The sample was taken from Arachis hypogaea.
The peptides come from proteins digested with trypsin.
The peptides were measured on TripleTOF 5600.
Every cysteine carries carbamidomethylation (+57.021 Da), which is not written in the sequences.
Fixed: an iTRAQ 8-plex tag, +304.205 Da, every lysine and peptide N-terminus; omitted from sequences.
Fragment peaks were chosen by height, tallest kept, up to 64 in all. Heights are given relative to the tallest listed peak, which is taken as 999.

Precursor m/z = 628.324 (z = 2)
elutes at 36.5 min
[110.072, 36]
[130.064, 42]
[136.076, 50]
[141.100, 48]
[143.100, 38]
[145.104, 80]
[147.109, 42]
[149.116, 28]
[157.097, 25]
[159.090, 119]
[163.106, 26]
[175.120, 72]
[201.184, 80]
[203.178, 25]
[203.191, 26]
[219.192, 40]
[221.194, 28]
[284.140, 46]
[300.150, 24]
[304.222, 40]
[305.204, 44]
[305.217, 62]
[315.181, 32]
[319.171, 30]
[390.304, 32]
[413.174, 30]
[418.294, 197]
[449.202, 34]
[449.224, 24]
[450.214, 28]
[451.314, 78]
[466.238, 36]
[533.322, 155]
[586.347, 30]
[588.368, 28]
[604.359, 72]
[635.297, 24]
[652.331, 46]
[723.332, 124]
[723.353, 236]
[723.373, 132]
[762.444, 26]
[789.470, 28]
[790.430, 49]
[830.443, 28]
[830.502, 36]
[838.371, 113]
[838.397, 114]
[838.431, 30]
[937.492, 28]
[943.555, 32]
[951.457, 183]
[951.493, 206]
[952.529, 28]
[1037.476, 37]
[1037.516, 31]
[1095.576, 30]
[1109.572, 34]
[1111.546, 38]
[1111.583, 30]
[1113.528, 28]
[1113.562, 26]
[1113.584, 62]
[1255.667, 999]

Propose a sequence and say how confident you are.
* IDAWFGSR | 99%

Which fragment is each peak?
W immonium (159.090), y1+ (175.120), cleaved tag (305.217), y3+ (319.171), a1+ (390.304), b1+ (418.294), y4-NH3+ (449.224), y4+ (466.238), b2+ (533.322), b3-H2O+ (586.347), b3+ (604.359), y5-NH3+ (635.297), y5+ (652.331), y6+ (723.353), a4+ (762.444), b4+ (790.430), y7+ (838.397), b5+ (937.492), p+ (1255.667)

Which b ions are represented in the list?
b1, b2, b3, b4 and b5.